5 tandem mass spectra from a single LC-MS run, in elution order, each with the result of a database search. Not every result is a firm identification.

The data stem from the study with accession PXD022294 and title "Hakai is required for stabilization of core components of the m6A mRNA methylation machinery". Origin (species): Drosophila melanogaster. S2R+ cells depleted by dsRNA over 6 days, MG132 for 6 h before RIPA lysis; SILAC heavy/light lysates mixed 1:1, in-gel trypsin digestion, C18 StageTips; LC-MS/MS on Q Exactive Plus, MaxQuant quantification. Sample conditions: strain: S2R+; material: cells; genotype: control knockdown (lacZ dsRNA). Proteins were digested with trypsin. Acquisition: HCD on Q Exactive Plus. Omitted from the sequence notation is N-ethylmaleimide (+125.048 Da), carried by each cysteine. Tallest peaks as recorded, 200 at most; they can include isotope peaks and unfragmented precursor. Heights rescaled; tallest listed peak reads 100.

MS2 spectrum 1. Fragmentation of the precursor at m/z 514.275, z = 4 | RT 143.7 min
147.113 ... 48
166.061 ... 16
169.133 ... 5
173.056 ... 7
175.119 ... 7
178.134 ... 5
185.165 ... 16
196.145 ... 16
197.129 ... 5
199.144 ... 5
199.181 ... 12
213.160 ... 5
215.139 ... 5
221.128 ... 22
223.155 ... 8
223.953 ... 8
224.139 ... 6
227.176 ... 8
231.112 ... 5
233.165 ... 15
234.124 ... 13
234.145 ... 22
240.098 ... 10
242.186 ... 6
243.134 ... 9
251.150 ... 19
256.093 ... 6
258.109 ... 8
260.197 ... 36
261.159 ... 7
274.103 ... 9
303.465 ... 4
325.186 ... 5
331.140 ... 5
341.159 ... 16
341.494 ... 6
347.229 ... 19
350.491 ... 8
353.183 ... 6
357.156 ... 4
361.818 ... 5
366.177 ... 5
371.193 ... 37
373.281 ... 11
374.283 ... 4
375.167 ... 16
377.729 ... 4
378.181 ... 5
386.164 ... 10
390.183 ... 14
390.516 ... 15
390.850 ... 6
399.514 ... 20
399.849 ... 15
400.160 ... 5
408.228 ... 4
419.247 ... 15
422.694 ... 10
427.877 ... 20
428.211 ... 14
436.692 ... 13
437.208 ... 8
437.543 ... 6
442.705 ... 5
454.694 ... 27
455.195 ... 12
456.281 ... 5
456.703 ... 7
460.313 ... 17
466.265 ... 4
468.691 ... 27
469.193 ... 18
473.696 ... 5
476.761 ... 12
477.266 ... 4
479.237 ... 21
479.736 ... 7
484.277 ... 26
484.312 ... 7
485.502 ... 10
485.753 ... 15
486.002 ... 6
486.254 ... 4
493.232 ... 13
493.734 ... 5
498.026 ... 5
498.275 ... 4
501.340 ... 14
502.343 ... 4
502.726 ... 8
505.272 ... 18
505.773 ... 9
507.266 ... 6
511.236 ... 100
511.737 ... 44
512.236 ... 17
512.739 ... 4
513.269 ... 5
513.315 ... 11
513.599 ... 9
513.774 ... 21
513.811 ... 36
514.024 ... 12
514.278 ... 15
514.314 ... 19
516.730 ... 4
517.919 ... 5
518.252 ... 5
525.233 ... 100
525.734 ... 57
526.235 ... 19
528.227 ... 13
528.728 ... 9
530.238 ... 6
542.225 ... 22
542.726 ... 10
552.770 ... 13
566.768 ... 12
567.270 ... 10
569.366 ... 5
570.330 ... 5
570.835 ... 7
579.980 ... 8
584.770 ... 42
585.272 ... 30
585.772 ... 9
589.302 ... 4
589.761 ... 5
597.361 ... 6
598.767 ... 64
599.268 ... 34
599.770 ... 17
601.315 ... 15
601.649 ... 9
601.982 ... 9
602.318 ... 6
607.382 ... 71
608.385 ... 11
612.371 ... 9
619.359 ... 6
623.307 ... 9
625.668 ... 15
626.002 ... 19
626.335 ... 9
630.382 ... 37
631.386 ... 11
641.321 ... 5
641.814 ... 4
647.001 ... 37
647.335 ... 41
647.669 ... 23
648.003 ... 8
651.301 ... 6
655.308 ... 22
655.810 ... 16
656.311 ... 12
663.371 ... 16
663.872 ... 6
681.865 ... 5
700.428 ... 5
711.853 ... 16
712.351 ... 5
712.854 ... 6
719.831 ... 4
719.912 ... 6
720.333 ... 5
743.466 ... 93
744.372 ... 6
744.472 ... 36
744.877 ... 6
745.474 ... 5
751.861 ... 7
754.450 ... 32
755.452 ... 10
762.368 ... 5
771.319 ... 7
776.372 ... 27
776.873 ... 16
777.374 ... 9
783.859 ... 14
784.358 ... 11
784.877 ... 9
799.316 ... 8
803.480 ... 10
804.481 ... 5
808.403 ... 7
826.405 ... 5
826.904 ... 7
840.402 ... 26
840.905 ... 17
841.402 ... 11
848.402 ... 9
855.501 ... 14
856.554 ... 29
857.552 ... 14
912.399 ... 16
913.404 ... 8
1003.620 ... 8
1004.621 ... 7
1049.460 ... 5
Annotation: 147.11 = y1, 223.16 = a2, 242.19 = y2-H2O, 251.15 = b2, 260.20 = y2, 350.49 = b8+++, 353.18 = int LEQ-H2O, 366.18 = b3, 371.19 = int LEQ, 373.28 = y3, 374.28 = y3 iso1, 399.51 = b9+++, 399.85 = b9+++ iso1, 437.21 = b10+++, 437.54 = b10+++ iso1, 456.70 = b7++, 484.28 = int ILEQ, 484.31 = y4-NH3, 485.50 = y15++++, 485.75 = y15++++ iso1, 486.00 = y15++++ iso2, 486.25 = y15++++ iso3, 501.34 = y4, 502.34 = y4 iso1, 513.77 = parent++++, 514.02 = parent++++ iso1, 514.28 = parent++++ iso2, 517.92 = b12+++, 518.25 = b12+++ iso1, 525.23 = b8++, 525.73 = b8++ iso1, 526.24 = b8++ iso2, 589.76 = b9-H2O++, 598.77 = b9++, 599.27 = b9++ iso1, 599.77 = b9++ iso2, 601.32 = y14+++, 601.65 = y14+++ iso1, 601.98 = y14+++ iso2, 602.32 = y14+++ iso3, 612.37 = y5-H2O, 630.38 = y5, 631.39 = y5 iso1, 647.00 = y15+++, 647.34 = y15+++ iso1, 647.67 = y15+++ iso2, 648.00 = y15+++ iso3, 655.31 = b10++, 655.81 = b10++ iso1, 656.31 = b10++ iso2, 711.85 = b11++, 712.35 = b11++ iso1, 712.85 = b11++ iso2, 743.47 = y6, 744.47 = y6 iso1, 745.47 = y6 iso2, 776.37 = b12++, 776.87 = b12++ iso1, 777.37 = b12++ iso2, 840.40 = b13++, 840.91 = b13++ iso1, 841.40 = b13++ iso2, 848.40 = b7-CH4SO, 856.55 = y7, 857.55 = y7 iso1, 912.40 = b7, 913.40 = b7 iso1, 1003.62 = y8, 1004.62 = y8 iso1, 1049.46 = b8
Candidate peptides: {"IHDRDM[Oxidation]QHFILEQILK isolated at M+2": "near certain, 99%"}
Molecular formula: C91H146N26O26S
Taxon: Drosophila melanogaster

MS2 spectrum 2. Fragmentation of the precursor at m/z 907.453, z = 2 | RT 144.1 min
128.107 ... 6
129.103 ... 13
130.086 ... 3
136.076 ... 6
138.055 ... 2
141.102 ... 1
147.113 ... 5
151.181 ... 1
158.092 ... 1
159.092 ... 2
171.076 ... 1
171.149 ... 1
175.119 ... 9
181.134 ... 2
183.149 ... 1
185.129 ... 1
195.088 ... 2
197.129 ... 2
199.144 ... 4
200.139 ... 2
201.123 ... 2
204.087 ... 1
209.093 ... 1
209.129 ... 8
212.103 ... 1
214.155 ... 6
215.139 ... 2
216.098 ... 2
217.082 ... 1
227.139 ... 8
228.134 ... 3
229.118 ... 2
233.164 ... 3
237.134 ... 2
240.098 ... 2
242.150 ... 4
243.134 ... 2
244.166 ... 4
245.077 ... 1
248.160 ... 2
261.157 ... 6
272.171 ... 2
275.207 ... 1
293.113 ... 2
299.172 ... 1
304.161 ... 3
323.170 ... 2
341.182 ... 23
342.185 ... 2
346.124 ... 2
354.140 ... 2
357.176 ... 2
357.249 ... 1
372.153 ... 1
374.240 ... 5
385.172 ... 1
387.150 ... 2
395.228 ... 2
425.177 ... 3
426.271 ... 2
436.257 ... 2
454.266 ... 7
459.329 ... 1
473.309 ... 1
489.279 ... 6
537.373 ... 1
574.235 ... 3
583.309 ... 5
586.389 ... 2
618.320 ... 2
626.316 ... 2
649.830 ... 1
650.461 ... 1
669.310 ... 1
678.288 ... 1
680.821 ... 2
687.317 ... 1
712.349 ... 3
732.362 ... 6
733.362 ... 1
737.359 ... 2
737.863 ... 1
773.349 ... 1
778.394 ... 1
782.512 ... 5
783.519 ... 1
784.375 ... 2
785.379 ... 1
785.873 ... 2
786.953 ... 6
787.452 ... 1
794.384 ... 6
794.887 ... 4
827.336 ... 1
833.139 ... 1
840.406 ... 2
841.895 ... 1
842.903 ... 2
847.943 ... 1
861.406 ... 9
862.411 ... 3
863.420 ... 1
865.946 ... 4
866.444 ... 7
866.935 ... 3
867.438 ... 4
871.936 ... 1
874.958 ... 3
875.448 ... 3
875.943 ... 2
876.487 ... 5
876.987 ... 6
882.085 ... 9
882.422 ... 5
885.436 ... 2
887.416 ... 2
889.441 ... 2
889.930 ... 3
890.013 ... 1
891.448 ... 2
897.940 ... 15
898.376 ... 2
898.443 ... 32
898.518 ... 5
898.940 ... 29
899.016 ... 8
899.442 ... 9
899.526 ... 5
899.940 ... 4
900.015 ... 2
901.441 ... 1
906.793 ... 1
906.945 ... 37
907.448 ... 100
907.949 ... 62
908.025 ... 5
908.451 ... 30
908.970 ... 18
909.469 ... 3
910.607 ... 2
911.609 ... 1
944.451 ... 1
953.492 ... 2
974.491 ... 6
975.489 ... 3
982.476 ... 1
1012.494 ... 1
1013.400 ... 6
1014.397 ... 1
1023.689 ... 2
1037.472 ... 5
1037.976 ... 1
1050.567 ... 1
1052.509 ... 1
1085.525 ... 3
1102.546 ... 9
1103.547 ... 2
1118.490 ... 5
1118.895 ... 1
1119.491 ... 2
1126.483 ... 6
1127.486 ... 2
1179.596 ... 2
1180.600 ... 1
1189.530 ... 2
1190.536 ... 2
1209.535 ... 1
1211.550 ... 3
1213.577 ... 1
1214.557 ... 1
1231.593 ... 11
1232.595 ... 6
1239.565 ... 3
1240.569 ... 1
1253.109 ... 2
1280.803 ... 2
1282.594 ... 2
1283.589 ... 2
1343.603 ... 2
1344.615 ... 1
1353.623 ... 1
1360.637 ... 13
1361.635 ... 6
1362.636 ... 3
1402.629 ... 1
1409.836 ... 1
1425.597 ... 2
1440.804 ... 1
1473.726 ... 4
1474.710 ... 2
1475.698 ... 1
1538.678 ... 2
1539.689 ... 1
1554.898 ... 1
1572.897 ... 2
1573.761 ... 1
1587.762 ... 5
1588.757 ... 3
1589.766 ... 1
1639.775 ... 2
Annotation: 128.11 = a1, 158.09 = y1-NH3, 175.12 = y1, 199.14 = a2, 200.14 = int NL-CO, 209.13 = b2-H2O, 214.16 = int QL-CO, 215.14 = int LE-CO, 227.14 = b2, 228.13 = int NL, 242.15 = int QL, 243.13 = int LE, 299.17 = int ANL, 304.16 = y2, 323.17 = b3-H2O, 341.18 = b3, 342.19 = b3 iso1, 357.18 = int NLE, 387.15 = int EEQ, 426.27 = a4, 436.26 = b4-H2O, 454.27 = b4, 489.28 = y4, 583.31 = b5, 618.32 = y5, 680.82 = y11++, 712.35 = b6, 732.36 = y6, 733.36 = y6 iso1, 737.36 = y12++, 737.86 = y12++ iso1, 785.87 = y13-NH3++, 794.38 = y13++, 794.89 = y13++ iso1, 840.41 = b7, 861.41 = y7, 862.41 = y7 iso1, 863.42 = y7 iso2, 898.44 = parent-H2O++, 898.94 = parent-H2O++ iso1, 899.44 = parent-H2O++ iso2, 899.94 = parent-H2O++ iso3, 907.45 = parent++, 907.95 = parent++ iso1, 908.45 = parent++ iso2, 953.49 = b8, 974.49 = y8, 975.49 = y8 iso1, 1085.53 = y9-NH3, 1102.55 = y9, 1103.55 = y9 iso1, 1213.58 = y10-H2O, 1214.56 = y10-NH3, 1231.59 = y10, 1232.60 = y10 iso1, 1343.60 = y11-NH3, 1344.62 = y11-NH3 iso1, 1360.64 = y11, 1361.64 = y11 iso1, 1362.64 = y11 iso2, 1473.73 = y12, 1587.76 = y13, 1588.76 = y13 iso1, 1589.77 = y13 iso2, 1639.78 = b14
Candidate peptides: {"[Acetyl]-IANLEEQLENEGKER": "likely, 80%", "none of these": "long shot, 20%"}

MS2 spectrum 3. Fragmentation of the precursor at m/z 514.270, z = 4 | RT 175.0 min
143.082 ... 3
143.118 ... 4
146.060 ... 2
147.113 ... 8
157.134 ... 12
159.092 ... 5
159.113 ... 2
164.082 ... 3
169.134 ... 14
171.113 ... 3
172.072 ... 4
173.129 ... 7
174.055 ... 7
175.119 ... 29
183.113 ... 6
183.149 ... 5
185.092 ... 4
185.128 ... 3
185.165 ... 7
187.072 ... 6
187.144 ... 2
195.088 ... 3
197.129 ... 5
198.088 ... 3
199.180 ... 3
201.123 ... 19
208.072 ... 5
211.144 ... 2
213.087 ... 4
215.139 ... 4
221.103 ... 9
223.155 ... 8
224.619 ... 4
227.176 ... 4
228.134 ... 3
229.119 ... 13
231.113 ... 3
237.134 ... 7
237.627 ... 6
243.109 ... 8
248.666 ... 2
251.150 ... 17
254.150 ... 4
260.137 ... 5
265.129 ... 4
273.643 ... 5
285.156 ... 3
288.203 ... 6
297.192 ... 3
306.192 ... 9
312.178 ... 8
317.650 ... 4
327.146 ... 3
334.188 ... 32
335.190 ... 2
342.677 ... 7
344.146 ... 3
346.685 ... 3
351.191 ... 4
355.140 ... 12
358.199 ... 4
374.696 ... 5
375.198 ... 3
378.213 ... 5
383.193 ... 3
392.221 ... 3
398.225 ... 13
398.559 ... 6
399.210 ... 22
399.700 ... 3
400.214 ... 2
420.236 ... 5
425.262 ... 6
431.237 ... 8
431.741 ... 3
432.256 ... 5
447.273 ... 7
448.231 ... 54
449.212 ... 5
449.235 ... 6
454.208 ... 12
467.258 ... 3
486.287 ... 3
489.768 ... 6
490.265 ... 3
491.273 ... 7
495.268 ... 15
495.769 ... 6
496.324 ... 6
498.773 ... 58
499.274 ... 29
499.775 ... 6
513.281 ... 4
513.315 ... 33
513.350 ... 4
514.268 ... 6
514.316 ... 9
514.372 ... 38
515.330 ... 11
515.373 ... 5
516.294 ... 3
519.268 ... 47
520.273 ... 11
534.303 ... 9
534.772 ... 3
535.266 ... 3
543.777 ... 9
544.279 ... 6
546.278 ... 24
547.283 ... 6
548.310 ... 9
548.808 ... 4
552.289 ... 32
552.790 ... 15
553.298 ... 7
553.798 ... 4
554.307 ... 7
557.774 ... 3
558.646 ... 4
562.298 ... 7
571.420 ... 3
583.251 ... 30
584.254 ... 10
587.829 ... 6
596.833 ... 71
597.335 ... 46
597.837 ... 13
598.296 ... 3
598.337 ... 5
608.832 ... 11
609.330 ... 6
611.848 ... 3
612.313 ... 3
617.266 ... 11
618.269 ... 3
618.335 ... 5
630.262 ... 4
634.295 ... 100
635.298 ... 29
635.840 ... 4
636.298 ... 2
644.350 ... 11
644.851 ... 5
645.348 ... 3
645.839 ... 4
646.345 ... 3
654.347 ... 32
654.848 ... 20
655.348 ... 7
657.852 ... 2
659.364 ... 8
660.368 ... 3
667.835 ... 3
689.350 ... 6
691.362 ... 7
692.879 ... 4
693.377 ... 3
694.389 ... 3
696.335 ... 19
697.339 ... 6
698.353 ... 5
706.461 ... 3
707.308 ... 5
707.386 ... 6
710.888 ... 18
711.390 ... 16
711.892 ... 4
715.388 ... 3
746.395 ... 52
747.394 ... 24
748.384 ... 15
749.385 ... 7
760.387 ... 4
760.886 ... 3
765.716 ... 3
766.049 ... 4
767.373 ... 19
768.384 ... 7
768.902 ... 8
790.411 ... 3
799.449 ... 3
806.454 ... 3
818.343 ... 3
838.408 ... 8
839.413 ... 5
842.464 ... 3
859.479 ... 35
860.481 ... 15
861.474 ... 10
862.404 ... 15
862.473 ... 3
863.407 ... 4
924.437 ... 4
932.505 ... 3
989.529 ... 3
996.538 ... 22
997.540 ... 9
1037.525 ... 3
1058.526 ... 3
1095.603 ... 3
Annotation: 143.12 = int GI-CO, 164.08 = b1, 169.13 = int PV-CO, 171.11 = int GI, 173.13 = int LS-CO, 175.12 = y1, 183.11 = int LS-H2O, 185.09 = int DP-CO, 187.07 = int AD, 197.13 = int PV, 201.12 = int LS, 213.09 = int DP, 221.10 = b2, 223.16 = int HL-CO, 224.62 = b4++, 228.13 = int IN, 229.12 = int DL, 237.13 = int VH, 251.15 = int HL, 260.14 = b5++, 265.13 = y4-NH3++, 273.64 = y4++, 285.16 = int GIN, 306.19 = a3, 312.18 = y2, 317.65 = b6++, 334.19 = b3, 335.19 = b3 iso1, 344.15 = int DLD, 398.23 = y10+++, 398.56 = y10+++ iso1, 399.21 = y3, 400.21 = y3 iso1, 420.24 = a4, 447.27 = int PVHL, 448.23 = b4, 449.21 = int DPVH, 449.24 = b4 iso1, 489.77 = y8-H2O++, 490.27 = y8-H2O++ iso1, 491.27 = a5, 498.77 = y8++, 499.27 = y8++ iso1, 499.78 = y8++ iso2, 514.27 = parent++++, 519.27 = b5, 520.27 = b5 iso1, 534.30 = int PVHLS, 546.28 = y4, 547.28 = y4 iso1, 548.31 = y9++, 548.81 = y9++ iso1, 587.83 = y10-H2O++, 596.83 = y10++, 597.34 = y10++ iso1, 597.84 = y10++ iso2, 598.30 = b11++, 598.34 = y10++ iso3, 617.27 = b6-NH3, 618.27 = b6-NH3 iso1, 634.30 = b6, 635.30 = b6 iso1, 636.30 = b6 iso2, 645.84 = b12-H2O++, 646.35 = b12-H2O++ iso1, 654.35 = y11++, 654.85 = y11++ iso1, 655.35 = y11++ iso2, 659.36 = y5, 660.37 = y5 iso1, 689.35 = b13-H2O++, 698.35 = b13++, 710.89 = y12++, 711.39 = y12++ iso1, 711.89 = y12++ iso2, 746.40 = y6, 747.39 = y6 iso1, 859.48 = y7, 860.48 = y7 iso1, 862.40 = b8, 863.41 = b8 iso1, 996.54 = y8, 997.54 = y8 iso1, 1058.53 = b10, 1095.60 = y9
Candidate peptides: {"[Delta:H(2)C(2)]-HGINADLDPVHLSIFSHR": "likely, 80%", "none of these": "long shot, 20%"}

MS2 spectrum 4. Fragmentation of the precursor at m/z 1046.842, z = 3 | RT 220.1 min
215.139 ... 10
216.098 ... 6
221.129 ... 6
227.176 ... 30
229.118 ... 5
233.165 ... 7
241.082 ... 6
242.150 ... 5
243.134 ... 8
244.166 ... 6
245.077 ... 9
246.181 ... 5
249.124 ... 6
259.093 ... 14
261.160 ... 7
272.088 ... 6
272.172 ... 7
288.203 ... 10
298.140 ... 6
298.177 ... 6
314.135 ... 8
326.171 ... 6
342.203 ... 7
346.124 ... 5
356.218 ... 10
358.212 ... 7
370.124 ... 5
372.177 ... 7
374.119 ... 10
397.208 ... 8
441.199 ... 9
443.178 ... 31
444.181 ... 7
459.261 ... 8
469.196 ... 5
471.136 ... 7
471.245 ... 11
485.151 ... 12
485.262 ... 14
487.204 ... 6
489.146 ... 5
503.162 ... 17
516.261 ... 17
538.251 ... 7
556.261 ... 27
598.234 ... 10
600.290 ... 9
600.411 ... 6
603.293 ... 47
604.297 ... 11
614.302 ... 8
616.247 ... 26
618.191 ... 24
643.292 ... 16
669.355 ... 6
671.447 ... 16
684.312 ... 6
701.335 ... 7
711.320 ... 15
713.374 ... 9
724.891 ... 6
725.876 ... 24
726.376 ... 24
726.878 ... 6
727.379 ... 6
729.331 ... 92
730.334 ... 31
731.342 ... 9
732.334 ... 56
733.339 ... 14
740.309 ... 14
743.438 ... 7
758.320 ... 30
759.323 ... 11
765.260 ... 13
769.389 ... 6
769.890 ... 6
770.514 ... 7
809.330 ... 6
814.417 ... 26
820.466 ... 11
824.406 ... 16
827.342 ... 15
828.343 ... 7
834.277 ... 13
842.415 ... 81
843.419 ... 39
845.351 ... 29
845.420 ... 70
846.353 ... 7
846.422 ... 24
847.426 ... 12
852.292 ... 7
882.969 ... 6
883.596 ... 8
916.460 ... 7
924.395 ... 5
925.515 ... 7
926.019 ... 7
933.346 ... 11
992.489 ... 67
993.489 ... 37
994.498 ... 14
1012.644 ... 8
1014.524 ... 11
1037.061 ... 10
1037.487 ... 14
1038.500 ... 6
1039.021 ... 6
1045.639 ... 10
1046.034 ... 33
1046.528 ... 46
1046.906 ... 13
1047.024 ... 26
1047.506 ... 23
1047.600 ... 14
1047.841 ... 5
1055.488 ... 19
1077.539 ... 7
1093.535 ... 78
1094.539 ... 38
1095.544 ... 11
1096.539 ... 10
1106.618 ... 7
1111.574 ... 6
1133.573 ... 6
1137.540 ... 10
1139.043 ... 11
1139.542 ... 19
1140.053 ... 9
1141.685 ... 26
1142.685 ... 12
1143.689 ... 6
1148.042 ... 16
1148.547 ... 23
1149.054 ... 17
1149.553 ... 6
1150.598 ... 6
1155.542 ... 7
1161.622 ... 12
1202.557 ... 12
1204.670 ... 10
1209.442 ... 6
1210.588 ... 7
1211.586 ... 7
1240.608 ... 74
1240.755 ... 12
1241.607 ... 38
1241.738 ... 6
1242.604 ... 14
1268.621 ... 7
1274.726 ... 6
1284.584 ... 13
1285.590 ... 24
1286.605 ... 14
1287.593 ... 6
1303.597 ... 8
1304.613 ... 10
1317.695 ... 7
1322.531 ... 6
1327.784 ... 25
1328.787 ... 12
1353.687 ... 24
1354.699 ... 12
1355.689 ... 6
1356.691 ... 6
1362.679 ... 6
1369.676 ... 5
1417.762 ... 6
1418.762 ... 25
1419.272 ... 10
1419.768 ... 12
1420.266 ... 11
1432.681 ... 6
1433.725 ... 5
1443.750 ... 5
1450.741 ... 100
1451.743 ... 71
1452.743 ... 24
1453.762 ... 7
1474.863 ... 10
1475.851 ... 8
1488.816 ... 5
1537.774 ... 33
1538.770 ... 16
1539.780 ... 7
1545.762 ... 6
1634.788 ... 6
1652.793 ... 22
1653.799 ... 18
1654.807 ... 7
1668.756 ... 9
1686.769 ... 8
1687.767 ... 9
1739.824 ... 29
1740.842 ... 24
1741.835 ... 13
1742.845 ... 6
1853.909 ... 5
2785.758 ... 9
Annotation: 215.14 = int IE-CO, 221.13 = int FT-CO, 227.18 = b2, 229.12 = int DI, 233.17 = int LF-CO, 241.08 = int EE-H2O, 243.13 = int IE, 245.08 = int ED, 249.12 = int FT, 259.09 = int EE, 261.16 = int LF, 288.20 = y2, 298.18 = int IPS, 314.14 = int PSE, 326.17 = int DIP, 346.12 = int SEE, 356.22 = b3, 358.21 = int PLF, 372.18 = int IEE, 374.12 = int EED, 443.18 = int PSEE, 444.18 = int PSEE iso1, 459.26 = int PLFT, 485.26 = b4, 487.20 = int EEDI, 503.16 = int EEED, 516.26 = y3, 556.26 = int PSEEL, 603.29 = y4, 604.30 = y4 iso1, 614.30 = b5, 643.29 = int PSEELS, 701.34 = a6, 711.32 = b6-H2O, 725.88 = y11++, 726.38 = y11++ iso1, 726.88 = y11++ iso2, 727.38 = y11++ iso3, 729.33 = b6, 730.33 = b6 iso1, 731.34 = b6 iso2, 732.33 = y5, 733.34 = y5 iso1, 769.39 = y12++, 769.89 = y12++ iso1, 814.42 = a7, 824.41 = b7-H2O, 842.42 = b7, 843.42 = b7 iso1, 845.42 = y6, 846.42 = y6 iso1, 847.43 = y6 iso2, 992.49 = y7, 993.49 = y7 iso1, 994.50 = y7 iso2, 1093.54 = y8, 1094.54 = y8 iso1, 1095.54 = y8 iso2, 1096.54 = y8 iso3, 1137.54 = b10-H2O, 1139.04 = y19-H2O++, 1139.54 = y19-NH3++, 1140.05 = y19-NH3++ iso1, 1148.04 = y19++, 1148.55 = y19++ iso1, 1149.05 = y19++ iso2, 1149.55 = y19++ iso3, 1155.54 = b10, 1240.61 = y9, 1241.61 = y9 iso1, 1242.60 = y9 iso2, 1284.58 = b11, 1285.59 = b11 iso1, 1353.69 = y10, 1354.70 = y10 iso1, 1433.73 = y11-NH3, 1450.74 = y11, 1451.74 = y11 iso1, 1452.74 = y11 iso2, 1537.77 = y12, 1538.77 = y12 iso1, 1539.78 = y12 iso2, 1634.79 = y13-H2O, 1652.79 = y13, 1653.80 = y13 iso1, 1654.81 = y13 iso2, 1668.76 = b15-H2O, 1686.77 = b15, 1687.77 = b15 iso1, 1739.82 = y14, 1740.84 = y14 iso1, 1741.84 = y14 iso2, 1742.85 = y14 iso3
Candidate peptides: {"LIEEEDIPSEELSDSPLFTFIESCLR isolated at M+2": "near certain, 99%"}
Molecular formula: C139H214N30O50S

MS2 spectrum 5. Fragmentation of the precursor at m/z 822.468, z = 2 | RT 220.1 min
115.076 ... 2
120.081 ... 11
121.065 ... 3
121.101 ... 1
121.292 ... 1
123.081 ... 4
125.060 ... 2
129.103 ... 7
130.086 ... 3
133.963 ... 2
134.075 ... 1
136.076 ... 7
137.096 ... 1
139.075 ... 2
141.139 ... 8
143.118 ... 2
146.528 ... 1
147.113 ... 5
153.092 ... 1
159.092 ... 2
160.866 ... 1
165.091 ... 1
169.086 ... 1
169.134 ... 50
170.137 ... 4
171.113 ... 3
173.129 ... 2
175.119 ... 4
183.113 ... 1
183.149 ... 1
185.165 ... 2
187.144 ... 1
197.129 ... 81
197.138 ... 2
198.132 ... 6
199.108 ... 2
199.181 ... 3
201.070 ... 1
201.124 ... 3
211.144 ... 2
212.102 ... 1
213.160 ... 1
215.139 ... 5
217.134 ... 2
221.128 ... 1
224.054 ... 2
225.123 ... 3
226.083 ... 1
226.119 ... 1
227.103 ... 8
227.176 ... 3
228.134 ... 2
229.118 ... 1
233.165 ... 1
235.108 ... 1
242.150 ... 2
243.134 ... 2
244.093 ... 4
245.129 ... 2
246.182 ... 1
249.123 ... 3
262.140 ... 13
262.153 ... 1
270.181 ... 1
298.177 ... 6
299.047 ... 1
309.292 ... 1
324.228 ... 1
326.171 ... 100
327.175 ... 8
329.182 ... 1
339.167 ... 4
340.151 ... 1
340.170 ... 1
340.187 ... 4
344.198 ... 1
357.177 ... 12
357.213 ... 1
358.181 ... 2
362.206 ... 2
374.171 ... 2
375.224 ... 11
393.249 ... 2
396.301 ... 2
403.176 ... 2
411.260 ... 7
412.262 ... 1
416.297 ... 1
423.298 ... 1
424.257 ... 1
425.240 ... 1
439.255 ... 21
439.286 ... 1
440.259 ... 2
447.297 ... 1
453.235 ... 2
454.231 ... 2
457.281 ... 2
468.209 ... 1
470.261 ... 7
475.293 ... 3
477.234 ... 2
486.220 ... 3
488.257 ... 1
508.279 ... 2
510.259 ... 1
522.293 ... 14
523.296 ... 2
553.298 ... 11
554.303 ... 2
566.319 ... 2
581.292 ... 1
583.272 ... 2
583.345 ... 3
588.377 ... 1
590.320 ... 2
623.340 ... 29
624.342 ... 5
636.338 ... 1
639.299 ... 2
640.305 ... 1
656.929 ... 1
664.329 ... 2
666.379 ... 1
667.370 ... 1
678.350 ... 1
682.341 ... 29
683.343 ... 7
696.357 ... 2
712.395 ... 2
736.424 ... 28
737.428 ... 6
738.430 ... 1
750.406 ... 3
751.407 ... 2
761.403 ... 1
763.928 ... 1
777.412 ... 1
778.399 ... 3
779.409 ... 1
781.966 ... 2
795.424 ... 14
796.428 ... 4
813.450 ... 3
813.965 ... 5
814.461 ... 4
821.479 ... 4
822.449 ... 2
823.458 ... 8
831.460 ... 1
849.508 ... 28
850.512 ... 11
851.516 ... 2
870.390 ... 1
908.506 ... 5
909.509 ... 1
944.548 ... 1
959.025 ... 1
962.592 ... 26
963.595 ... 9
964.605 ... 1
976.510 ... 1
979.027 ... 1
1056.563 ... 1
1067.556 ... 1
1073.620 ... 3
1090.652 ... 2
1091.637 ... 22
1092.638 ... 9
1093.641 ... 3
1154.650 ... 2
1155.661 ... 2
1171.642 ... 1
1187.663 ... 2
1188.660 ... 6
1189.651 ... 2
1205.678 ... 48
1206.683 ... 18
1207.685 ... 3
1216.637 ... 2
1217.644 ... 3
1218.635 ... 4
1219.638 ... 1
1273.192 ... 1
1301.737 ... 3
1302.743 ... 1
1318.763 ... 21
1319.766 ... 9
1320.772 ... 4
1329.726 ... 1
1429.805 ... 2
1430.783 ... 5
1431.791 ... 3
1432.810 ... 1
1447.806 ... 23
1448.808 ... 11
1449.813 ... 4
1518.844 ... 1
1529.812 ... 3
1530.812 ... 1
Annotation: 120.08 = imm F, 129.10 = y1-H2O, 130.09 = y1-NH3, 147.11 = y1, 169.13 = a2, 170.14 = a2 iso1, 187.14 = int IT-CO, 197.13 = b2, 198.13 = b2 iso1, 199.18 = int LI-CO, 201.12 = int LD-CO, 215.14 = int IT, 221.13 = int TF-CO, 225.12 = int EL-H2O, 226.08 = int NE-H2O, 227.18 = int LI, 228.13 = int LN, 229.12 = int LD, 243.13 = int EL, 244.09 = int NE, 249.12 = int TF, 262.14 = y2, 298.18 = a3, 326.17 = b3, 327.18 = b3 iso1, 339.17 = int ELN-H2O, 340.17 = int ELN-H2O iso1, 344.20 = int ITF-H2O, 357.18 = int ELN, 357.21 = y3-H2O, 358.18 = int ELN iso1, 362.21 = int ITF, 375.22 = y3, 411.26 = a4, 412.26 = a4 iso1, 439.26 = b4, 440.26 = b4 iso1, 470.26 = int LNEL, 475.29 = int IITF, 477.23 = int TFLD, 486.22 = int ELNE, 522.29 = y4, 523.30 = y4 iso1, 553.30 = b5, 554.30 = b5 iso1, 623.34 = y5, 624.34 = y5 iso1, 664.33 = b6-H2O, 682.34 = b6, 683.34 = b6 iso1, 736.42 = y6, 737.43 = y6 iso1, 738.43 = y6 iso2, 777.41 = b7-H2O, 778.40 = b7-NH3, 779.41 = b7-NH3 iso1, 795.42 = b7, 796.43 = b7 iso1, 849.51 = y7, 850.51 = y7 iso1, 851.52 = y7 iso2, 908.51 = b8, 909.51 = b8 iso1, 962.59 = y8, 963.60 = y8 iso1, 964.61 = y8 iso2, 1073.62 = y9-H2O, 1091.64 = y9, 1092.64 = y9 iso1, 1093.64 = y9 iso2, 1187.66 = y10-H2O, 1188.66 = y10-NH3, 1205.68 = y10, 1206.68 = y10 iso1, 1207.69 = y10 iso2, 1301.74 = y11-NH3, 1302.74 = y11-NH3 iso1, 1318.76 = y11, 1319.77 = y11 iso1, 1320.77 = y11 iso2, 1429.81 = y12-H2O, 1430.78 = y12-NH3, 1431.79 = y12-NH3 iso1, 1447.81 = y12, 1448.81 = y12 iso1, 1449.81 = y12 iso2, 1518.84 = y13
Candidate peptides: {"[Delta:H(2)C(2)]-VAELNELIITFLDK": "very likely, 85%", "none of these": "long shot, 15%"}
Taxon: Drosophila melanogaster